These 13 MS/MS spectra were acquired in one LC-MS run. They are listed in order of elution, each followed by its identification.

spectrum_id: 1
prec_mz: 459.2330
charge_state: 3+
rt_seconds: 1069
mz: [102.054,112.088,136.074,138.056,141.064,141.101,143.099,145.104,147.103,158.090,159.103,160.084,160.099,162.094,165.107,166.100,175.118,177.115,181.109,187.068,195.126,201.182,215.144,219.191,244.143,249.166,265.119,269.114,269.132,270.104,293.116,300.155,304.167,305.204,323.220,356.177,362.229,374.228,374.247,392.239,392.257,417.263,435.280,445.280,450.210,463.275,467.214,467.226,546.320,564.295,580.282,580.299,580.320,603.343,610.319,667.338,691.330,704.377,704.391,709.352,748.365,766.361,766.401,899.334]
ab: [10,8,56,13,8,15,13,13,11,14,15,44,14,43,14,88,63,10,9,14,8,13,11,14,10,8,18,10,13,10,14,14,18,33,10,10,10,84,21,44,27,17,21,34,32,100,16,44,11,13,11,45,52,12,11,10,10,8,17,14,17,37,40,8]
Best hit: [iTRAQ8plex]-SAM[Oxidation]GELYER
Certainty: 99%
Monoisotopic mass: 1374.6756 Da; Mass error: +1.1 ppm; Explained intensity: 40%; Species: Felis catus
Peak annotations:
175.118,y1
304.167,y2
467.226,y3
580.299,y4
709.352,y5
766.361,y6
392.239,b1
463.275,b2
610.319,b3
667.338,b4
158.090,y1-NH3
691.330,y5-H2O
748.365,y6-H2O
445.280,b2-H2O
546.320,b3-CH4SO
435.280,a2
300.155,int. GEL
102.054,imm. E
112.088,imm. R-NH3
136.074,imm. Y

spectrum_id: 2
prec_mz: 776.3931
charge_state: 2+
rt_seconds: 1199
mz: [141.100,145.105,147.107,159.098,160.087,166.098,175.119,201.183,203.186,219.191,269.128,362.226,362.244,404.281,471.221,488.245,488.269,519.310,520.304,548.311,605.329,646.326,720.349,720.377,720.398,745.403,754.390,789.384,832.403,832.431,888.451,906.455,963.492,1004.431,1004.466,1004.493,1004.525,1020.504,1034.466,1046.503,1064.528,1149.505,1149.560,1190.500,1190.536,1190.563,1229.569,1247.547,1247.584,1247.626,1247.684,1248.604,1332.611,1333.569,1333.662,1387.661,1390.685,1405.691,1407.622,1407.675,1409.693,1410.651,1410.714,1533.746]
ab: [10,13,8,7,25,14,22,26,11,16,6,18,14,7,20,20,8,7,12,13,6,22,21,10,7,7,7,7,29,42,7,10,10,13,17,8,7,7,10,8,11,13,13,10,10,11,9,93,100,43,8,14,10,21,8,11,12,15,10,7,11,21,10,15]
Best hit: [iTRAQ8plex]-GWGDSVGTPSER
Certainty: 99%
Monoisotopic mass: 1550.7632 Da; Mass error: +5.4 ppm; Explained intensity: 24%; Species: Felis catus
Peak annotations:
175.119,y1
488.245,y4
646.326,y6
832.403,y8
1004.466,y10
1190.536,y11
548.311,b2
605.329,b3
720.349,b4
906.455,b6
963.492,b7
1064.528,b8
1248.604,b10
471.221,y4-NH3
789.384,b5-H2O
888.451,b6-H2O
1046.503,b8-H2O

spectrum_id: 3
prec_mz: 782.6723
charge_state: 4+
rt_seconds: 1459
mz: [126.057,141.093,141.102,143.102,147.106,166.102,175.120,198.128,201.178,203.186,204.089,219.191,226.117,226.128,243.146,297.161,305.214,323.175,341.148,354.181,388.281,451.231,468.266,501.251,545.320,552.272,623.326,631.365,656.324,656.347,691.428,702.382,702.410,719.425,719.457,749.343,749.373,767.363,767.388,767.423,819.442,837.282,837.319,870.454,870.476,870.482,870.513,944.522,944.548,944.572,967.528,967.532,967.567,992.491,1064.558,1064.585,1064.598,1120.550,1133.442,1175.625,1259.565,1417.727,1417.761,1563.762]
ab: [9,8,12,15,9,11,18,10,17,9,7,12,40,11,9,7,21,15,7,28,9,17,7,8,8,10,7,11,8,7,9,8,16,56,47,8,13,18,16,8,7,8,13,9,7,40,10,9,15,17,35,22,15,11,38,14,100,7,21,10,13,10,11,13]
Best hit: [Acetyl]-MLK[iTRAQ8plex]PQPPQQTSQPQQPPPTQQAVAR
Certainty: 90%
Monoisotopic mass: 3126.6551 Da; Mass error: +1.6 ppm; Explained intensity: 21%; Species: Felis catus
Peak annotations:
175.120,y1
870.482,y8
967.532,y9
1064.585,y10
1417.761,y13
719.457,b3
944.548,b5
1175.625,y11-NH3
702.410,b3-NH3
305.214,whole tag

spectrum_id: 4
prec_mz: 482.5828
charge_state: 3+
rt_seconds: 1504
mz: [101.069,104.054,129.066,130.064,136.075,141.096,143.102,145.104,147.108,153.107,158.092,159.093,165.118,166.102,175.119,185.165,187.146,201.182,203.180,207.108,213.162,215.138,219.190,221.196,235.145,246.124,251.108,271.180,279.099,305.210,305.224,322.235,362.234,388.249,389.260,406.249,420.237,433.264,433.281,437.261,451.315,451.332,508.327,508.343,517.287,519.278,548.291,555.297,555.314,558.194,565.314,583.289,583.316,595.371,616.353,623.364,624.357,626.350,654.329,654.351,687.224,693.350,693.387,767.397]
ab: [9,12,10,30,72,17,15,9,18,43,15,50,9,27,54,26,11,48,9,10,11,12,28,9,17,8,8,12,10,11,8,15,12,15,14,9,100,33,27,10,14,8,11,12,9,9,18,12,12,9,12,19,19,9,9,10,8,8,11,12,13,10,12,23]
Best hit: [iTRAQ8plex]-QMDGSSFTLR
Certainty: 90%
Monoisotopic mass: 1444.7287 Da; Mass error: -1.5 ppm; Explained intensity: 15%; Species: Felis catus
Peak annotations:
175.119,y1
767.397,y7
433.264,b1
158.092,y1-NH3
271.180,y2-NH3
693.350,y6-NH3
101.069,imm. Q
104.054,imm. M

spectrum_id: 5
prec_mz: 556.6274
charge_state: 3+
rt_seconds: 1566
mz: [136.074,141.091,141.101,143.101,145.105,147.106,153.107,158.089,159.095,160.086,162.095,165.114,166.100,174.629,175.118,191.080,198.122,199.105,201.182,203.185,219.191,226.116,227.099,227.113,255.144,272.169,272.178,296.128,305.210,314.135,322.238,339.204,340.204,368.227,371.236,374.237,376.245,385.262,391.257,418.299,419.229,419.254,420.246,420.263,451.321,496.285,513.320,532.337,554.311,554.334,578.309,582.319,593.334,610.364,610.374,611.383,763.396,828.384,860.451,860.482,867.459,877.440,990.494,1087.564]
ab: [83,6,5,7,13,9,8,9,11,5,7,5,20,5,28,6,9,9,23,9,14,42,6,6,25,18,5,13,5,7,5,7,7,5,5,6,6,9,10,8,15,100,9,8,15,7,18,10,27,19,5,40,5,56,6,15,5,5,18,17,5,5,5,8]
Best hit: [iTRAQ8plex]-NYPESYPQLPR
Certainty: 99%
Monoisotopic mass: 1666.8622 Da; Mass error: -1.1 ppm; Explained intensity: 57%; Species: Felis catus
Peak annotations:
175.118,y1
272.169,y2
385.262,y3
513.320,y4
610.364,y5
860.451,y7
419.254,b1
582.319,b2
255.144,y2-NH3
368.227,y3-NH3
496.285,y4-NH3
593.334,y5-NH3
877.440,b5-H2O
391.257,a1
554.334,a2
198.122,int. PQ-CO
226.116,int. PQ
314.135,int. PES
339.204,int. PQL
136.074,imm. Y
305.210,whole tag

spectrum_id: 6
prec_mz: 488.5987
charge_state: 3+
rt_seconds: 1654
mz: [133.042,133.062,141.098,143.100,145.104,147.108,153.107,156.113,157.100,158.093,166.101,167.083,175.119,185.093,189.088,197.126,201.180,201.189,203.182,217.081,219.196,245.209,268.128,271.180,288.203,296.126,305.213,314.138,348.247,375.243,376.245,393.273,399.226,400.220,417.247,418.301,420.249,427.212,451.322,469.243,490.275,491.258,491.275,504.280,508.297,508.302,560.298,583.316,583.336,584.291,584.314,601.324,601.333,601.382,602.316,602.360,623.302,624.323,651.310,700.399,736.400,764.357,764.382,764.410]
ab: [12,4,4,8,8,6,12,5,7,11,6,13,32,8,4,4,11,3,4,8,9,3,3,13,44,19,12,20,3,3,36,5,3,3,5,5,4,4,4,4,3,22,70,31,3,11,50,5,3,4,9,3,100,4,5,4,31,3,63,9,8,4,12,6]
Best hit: [iTRAQ8plex]-ADC[Carbamidomethyl]LVPSEIR
Certainty: 99%
Monoisotopic mass: 1462.7757 Da; Mass error: -1.0 ppm; Explained intensity: 64%; Species: Felis catus
Peak annotations:
175.119,y1
288.203,y2
417.247,y3
504.280,y4
601.333,y5
700.399,y6
376.245,b1
491.275,b2
651.310,b3
764.382,b4
158.093,y1-NH3
271.180,y2-NH3
400.220,y3-NH3
583.316,y5-H2O
584.314,y5-NH3
623.302,a3
736.400,a4
167.083,int. PS-H2O
185.093,int. PS
189.088,int. SE-CO
217.081,int. SE
133.042,imm. C(cam)
305.213,whole tag

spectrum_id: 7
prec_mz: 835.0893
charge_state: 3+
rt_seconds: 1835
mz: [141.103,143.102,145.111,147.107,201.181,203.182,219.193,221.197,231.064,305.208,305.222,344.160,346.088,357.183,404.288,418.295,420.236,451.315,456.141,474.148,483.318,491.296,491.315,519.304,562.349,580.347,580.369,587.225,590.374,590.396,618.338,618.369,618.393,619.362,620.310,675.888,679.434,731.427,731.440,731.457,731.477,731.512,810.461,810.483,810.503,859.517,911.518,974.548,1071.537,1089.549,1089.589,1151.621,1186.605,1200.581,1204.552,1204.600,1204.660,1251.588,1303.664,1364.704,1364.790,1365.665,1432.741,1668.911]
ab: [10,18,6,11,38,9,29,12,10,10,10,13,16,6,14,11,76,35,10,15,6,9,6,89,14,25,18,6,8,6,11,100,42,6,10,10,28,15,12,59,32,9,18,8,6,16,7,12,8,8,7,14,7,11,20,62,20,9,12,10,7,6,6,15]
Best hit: [iTRAQ8plex]-DVVIQDDDVEC[Carbamidomethyl]TMVEK[iTRAQ8plex]
Certainty: 99%
Monoisotopic mass: 2502.2443 Da; Mass error: +0.7 ppm; Explained intensity: 53%
Peak annotations:
451.315,y1
580.369,y2
679.434,y3
810.461,y4
911.518,y5
1071.537,y6
1200.581,y7
420.236,b1
519.304,b2
618.369,b3
731.457,b4
859.517,b5
974.548,b6
1089.589,b7
1204.600,b8
1303.664,b9
562.349,y2-H2O
1186.605,b8-H2O
491.315,a2
590.374,a3
346.088,int. DDD
474.148,int. QDDD

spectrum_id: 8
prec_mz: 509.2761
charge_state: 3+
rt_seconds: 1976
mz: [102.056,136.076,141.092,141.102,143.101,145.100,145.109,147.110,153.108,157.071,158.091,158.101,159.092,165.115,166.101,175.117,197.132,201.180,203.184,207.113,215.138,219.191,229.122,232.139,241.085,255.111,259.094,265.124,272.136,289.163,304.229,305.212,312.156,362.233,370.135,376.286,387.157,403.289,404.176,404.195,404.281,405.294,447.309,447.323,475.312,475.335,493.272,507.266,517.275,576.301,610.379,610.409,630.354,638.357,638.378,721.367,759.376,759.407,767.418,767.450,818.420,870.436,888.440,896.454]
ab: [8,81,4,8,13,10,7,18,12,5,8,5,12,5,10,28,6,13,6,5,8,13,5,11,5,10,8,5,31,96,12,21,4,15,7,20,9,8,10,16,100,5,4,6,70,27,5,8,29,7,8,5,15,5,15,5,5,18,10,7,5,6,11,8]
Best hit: [iTRAQ8plex]-VAYEELLDNR
Certainty: 99%
Monoisotopic mass: 1524.8091 Da; Mass error: -1.7 ppm; Explained intensity: 65%; Species: Felis catus
Peak annotations:
175.117,y1
289.163,y2
404.195,y3
517.275,y4
630.354,y5
759.407,y6
888.440,y7
404.281,b1
475.312,b2
638.378,b3
767.418,b4
896.454,b5
158.091,y1-NH3
272.136,y2-NH3
387.157,y3-NH3
870.436,y7-H2O
376.286,a1
447.323,a2
610.379,a3
259.094,int. EE
102.056,imm. E
136.076,imm. Y
305.212,whole tag

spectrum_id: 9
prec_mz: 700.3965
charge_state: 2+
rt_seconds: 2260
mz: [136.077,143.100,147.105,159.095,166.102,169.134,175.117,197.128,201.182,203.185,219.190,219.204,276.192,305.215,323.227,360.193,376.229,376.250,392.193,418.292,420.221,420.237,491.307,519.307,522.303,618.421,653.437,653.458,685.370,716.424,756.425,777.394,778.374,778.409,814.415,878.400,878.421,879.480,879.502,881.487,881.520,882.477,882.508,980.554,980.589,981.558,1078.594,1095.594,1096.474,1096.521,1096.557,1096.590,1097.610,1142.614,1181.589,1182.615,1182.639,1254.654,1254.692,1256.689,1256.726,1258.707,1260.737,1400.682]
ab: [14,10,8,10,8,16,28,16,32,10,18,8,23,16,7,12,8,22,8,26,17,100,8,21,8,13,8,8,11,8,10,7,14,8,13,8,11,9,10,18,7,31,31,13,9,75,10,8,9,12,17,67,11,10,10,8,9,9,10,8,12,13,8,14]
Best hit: [iTRAQ8plex]-DVPVYLFSR
Certainty: 99%
Monoisotopic mass: 1398.7814 Da; Mass error: -2.1 ppm; Explained intensity: 24%; Species: Felis catus
Peak annotations:
175.117,y1
522.303,y4
685.370,y5
881.487,y7
980.554,y8
420.237,b1
519.307,b2
392.193,y3-NH3
491.307,a2
360.193,int. PVY
136.077,imm. Y

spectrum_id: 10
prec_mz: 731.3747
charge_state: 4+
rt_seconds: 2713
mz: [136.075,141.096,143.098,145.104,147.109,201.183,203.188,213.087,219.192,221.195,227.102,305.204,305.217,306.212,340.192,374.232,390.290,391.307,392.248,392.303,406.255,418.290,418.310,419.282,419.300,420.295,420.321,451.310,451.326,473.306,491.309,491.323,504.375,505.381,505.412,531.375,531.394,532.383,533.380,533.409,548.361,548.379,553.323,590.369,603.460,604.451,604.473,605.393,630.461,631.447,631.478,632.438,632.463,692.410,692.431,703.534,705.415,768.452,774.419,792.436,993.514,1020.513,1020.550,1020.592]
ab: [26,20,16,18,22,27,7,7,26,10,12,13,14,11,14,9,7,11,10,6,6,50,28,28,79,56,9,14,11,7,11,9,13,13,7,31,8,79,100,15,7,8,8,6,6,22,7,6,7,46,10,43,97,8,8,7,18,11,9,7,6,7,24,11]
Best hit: [iTRAQ8plex]-SVVDSLDIESMTIEDEYSGPK[iTRAQ8plex]
Certainty: 90%
Monoisotopic mass: 2921.4677 Da; Mass error: +0.7 ppm; Explained intensity: 13%; Species: Felis catus
Peak annotations:
451.326,y1
548.379,y2
605.393,y3
692.431,y4
392.248,b1
491.309,b2
705.415,b4
792.436,b5
1020.550,b7
473.306,b2-H2O
774.419,b5-H2O
136.075,imm. Y
305.217,whole tag

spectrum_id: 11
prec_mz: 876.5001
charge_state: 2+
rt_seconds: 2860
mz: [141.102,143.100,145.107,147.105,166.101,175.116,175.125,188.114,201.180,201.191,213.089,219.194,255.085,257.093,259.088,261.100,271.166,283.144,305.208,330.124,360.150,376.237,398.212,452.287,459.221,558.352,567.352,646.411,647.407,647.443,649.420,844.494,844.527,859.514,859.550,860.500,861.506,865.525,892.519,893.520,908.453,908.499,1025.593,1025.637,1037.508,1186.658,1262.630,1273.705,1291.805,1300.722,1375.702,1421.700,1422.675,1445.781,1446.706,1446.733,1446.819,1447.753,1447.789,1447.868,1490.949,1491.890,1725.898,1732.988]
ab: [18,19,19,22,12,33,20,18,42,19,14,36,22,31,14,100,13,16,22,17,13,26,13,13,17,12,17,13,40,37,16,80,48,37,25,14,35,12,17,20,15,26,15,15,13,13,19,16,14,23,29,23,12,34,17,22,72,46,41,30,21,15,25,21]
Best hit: [iTRAQ8plex]-FNLNDPFLALQR
Certainty: 90%
Monoisotopic mass: 1750.9673 Da; Mass error: +10.5 ppm; Explained intensity: 10%; Species: Felis catus
Peak annotations:
175.116,y1
844.494,y7
1186.658,y10
1300.722,y11
452.287,b1

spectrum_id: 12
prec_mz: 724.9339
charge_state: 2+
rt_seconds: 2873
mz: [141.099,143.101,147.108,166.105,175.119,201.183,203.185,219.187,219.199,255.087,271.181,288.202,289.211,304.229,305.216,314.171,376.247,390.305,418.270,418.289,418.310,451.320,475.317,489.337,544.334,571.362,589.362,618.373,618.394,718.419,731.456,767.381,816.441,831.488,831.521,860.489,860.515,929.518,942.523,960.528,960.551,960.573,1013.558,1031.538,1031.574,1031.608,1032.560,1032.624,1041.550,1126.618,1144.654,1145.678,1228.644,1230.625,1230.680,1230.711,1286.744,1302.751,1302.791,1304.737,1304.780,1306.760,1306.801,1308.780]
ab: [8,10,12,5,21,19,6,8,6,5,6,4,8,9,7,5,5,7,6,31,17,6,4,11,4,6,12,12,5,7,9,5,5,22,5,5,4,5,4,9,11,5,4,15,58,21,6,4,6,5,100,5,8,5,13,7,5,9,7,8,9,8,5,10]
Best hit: [iTRAQ8plex]-IAELESLTLR
Certainty: 99%
Monoisotopic mass: 1447.8553 Da; Mass error: -1.4 ppm; Explained intensity: 35%; Species: Felis catus
Peak annotations:
175.119,y1
288.202,y2
589.362,y5
718.419,y6
831.488,y7
960.528,y8
1031.574,y9
418.289,b1
489.337,b2
618.373,b3
731.456,b4
860.515,b5
271.181,y2-NH3
571.362,y5-H2O
942.523,y8-H2O
1013.558,y9-H2O
929.518,b6-H2O
390.305,a1
314.171,int. AEL

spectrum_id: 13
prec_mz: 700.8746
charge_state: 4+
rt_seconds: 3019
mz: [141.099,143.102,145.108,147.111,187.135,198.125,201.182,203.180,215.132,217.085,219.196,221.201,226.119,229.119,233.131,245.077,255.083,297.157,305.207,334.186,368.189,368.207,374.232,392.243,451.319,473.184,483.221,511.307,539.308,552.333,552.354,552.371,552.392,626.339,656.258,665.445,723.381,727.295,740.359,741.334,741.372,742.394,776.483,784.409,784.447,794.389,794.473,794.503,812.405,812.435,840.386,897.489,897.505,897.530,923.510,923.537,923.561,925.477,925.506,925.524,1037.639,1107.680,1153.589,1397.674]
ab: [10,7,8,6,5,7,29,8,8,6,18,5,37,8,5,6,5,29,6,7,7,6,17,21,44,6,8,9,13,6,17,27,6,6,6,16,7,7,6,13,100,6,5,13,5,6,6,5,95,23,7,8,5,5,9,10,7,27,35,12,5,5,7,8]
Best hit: [iTRAQ8plex]-SFSDALIDEDPQAALEELTK[iTRAQ8plex]
Certainty: 99%
Monoisotopic mass: 2799.4639 Da; Mass error: +1.9 ppm; Explained intensity: 57%; Species: Felis catus
Peak annotations:
451.319,y1
552.371,y2
665.445,y3
794.503,y4
923.537,y5
392.243,b1
539.308,b2
626.339,b3
741.372,b4
812.405,b5
925.506,b6
1153.589,b8
1397.674,b10
776.483,y4-H2O
794.389,b5-H2O
784.409,a5
198.125,int. PQ-CO
226.119,int. PQ
229.119,int. ID
245.077,int. DE
297.157,int. PQA
473.184,int. IDED

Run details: Derived from Felis catus. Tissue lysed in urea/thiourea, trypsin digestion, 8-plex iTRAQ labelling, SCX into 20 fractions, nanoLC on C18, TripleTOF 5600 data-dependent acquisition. The proteins had been digested by trypsin. For these measurements the instrument was TripleTOF 5600.